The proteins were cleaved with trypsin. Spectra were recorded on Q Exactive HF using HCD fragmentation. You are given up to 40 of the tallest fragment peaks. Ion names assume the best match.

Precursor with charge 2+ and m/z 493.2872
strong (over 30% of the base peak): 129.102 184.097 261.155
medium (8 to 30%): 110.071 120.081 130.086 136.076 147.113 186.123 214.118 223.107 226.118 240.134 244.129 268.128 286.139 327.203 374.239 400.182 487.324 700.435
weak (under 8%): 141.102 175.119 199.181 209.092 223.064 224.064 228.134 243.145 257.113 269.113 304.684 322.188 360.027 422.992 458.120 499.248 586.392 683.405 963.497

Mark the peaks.
m/z 147.113: y1 +K
m/z 261.155: y2 +N
m/z 374.239: y3 +I
m/z 487.324: y4 +L
m/z 586.392: y5 +V
m/z 700.435: y6 +N
m/z 286.139: b2 +GK(+100.02)
m/z 400.182: b3 +N
m/z 499.248: b4 +V
m/z 129.102: y1-H2O
m/z 130.086: y1-NH3
m/z 243.145: y2-H2O
m/z 244.129: y2-NH3
m/z 683.405: y6-NH3
m/z 268.128: b2-H2O
m/z 269.113: b2-NH3
m/z 327.203: internal NVL

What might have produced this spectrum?
GK(+100.02)NVLINK
ID confidence: 0.99
Also possible: n/a

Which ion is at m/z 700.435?
m/z 700.435: y6, the last 6 residues (NVLINK), charge 1+.

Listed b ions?
b2, b3 and b4.

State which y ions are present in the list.
y1, y2, y3, y4, y5 and y6.

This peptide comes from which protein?
Calreticulin (Calr, P14211), residues 152 to 159.